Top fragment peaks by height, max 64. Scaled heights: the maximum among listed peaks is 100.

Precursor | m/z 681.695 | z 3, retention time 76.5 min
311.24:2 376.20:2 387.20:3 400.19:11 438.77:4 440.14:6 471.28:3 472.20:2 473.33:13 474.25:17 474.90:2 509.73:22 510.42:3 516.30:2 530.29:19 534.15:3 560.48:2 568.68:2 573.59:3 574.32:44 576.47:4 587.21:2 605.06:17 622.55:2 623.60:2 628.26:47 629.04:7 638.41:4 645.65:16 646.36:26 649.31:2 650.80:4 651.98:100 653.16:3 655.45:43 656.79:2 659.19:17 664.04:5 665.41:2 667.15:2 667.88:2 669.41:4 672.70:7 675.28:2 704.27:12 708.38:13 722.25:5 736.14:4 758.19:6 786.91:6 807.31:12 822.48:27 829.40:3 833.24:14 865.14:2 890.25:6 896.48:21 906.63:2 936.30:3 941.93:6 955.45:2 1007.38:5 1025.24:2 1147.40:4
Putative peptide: (+229.16)-APAPAAPAAAEPQAEAPAAAA
Probability: 0.90
Calculated mass: 2042.0636 Da; Matched intensity: 27%; Specificity: one end was not made by the enzyme
Identified fragments:
311.24 2 ?
376.20 2 ?
387.20 3 ?
400.19 11 y5
438.77 4 ?
440.14 6 ?
471.28 3 y6
472.20 2 ?
473.33 13 ?
474.25 17 b9++
474.90 2 ?
509.73 22 b10++
510.42 3 ?
516.30 2 ?
530.29 19 ?
534.15 3 ?
560.48 2 ?
568.68 2 ?
573.59 3 ?
574.32 44 b11++
576.47 4 ?
587.21 2 ?
605.06 17 ?
622.55 2 ?
623.60 2 ?
628.26 47 ?
629.04 7 ?
638.41 4 ?
645.65 16 ?
646.36 26 ?
649.31 2 ?
650.80 4 ?
651.98 100 ?
653.16 3 ?
655.45 43 ?
656.79 2 ?
659.19 17 ?
664.04 5 ?
665.41 2 ?
667.15 2 ?
667.88 2 ?
669.41 4 ?
672.70 7 ?
675.28 2 ?
704.27 12 ?
708.38 13 b6
722.25 5 ?
736.14 4 ?
758.19 6 ?
786.91 6 b15++
807.31 12 ?
822.48 27 b16++
829.40 3 ?
833.24 14 ?
865.14 2 ?
890.25 6 ?
896.48 21 y10
906.63 2 b18++
936.30 3 ?
941.93 6 b19++
955.45 2 ?
1007.38 5 ?
1025.24 2 ?
1147.40 4 ?

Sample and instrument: Taxon: Mus musculus. Digestion: trypsin. Peptides were fragmented with CID. Low-resolution MS/MS; allow 0.5 m/z on fragment masses.